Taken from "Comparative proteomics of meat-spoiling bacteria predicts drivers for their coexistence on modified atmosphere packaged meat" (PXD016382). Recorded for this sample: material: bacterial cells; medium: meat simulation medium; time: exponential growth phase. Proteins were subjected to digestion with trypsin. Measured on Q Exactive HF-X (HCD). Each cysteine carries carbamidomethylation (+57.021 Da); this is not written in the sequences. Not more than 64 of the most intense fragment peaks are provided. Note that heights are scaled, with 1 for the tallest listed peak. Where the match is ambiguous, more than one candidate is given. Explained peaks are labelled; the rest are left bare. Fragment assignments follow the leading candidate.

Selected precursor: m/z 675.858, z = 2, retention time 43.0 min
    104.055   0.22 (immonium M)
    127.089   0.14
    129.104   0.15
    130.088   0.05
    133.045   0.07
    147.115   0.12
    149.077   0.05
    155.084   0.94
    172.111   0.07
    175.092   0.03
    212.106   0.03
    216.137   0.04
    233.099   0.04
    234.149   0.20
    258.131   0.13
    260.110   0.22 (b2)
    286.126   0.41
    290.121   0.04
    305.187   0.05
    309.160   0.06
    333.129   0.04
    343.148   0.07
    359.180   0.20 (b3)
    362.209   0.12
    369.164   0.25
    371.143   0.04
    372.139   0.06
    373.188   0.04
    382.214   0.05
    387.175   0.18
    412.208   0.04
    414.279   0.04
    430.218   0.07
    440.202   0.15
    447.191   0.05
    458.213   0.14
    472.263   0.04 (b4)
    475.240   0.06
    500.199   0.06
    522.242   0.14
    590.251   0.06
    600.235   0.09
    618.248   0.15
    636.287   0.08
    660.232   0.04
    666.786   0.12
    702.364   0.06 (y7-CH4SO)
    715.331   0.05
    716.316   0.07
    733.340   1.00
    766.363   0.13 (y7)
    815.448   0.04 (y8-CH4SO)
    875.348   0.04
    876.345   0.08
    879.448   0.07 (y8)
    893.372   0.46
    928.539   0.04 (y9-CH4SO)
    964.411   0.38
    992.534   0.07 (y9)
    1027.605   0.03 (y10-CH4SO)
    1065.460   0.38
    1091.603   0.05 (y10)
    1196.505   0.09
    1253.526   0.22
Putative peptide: MQVLLGSM(ox)NVSR
Est. probability: 90%
Monoisotopic mass: 1349.6795 Da; Share of listed intensity explained: 13%; Backbone bonds with an ion: 4 of 11; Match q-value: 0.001; Observed mass: 1349.701 Da